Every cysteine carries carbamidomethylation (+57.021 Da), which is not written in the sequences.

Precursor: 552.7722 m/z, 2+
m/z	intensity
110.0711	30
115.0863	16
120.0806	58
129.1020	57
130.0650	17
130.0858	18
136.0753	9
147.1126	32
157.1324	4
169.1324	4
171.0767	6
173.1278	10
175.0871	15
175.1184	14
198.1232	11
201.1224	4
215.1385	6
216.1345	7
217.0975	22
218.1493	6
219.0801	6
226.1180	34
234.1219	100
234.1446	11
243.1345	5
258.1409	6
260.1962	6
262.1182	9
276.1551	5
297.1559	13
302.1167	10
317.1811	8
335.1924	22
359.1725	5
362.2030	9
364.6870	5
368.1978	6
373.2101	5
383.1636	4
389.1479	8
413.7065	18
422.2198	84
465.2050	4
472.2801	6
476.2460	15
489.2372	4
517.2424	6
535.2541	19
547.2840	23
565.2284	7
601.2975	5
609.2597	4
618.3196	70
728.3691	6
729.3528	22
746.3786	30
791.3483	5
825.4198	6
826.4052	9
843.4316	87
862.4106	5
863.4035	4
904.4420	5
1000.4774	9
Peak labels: 147.1126 [y1 +K]; 218.1493 [y2 +A]; 362.2030 [y4 +GS]; 476.2460 [y5 +N]; 547.2840 [y6 +A]; 618.3196 [y7 +A]; 746.3786 [y8 +Q]; 843.4316 [y9 +P]; 422.2198 [y9++]; 262.1182 [b2 +NF]; 359.1725 [b3 +P]; 129.1020 [y1-H2O]; 130.0858 [y1-NH3]; 201.1224 [y2-NH3]; 601.2975 [y7-NH3]; 728.3691 [y8-H2O]; 729.3528 [y8-NH3]; 364.6870 [y8-H2O++]; 825.4198 [y9-H2O]; 826.4052 [y9-NH3]; 413.7065 [y9-NH3++]; 234.1219 [a2]; 198.1232 [int(PQ-CO)]; 226.1180 [int(PQ)]; 297.1559 [int(PQA)]; 120.0806 [immonium F]
Putative peptide: NFPQAANGSAK, 0.99
PTMs: none; Theoretical neutral mass: 1103.5360 Da; Precursor error: -5.5 ppm; Share of listed intensity explained: 68%; Backbone bonds with an ion: 8 of 10; Source protein: Acyl-protein thioesterase 2 (Lypla2, Q9WTL7); Location: 154-164; Species: Mus musculus

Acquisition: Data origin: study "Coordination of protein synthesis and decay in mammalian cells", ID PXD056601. Material from Mus musculus was analysed. The protein sample was treated with trypsin for digestion. How were the spectra acquired? On Orbitrap Exploris 480, using HCD.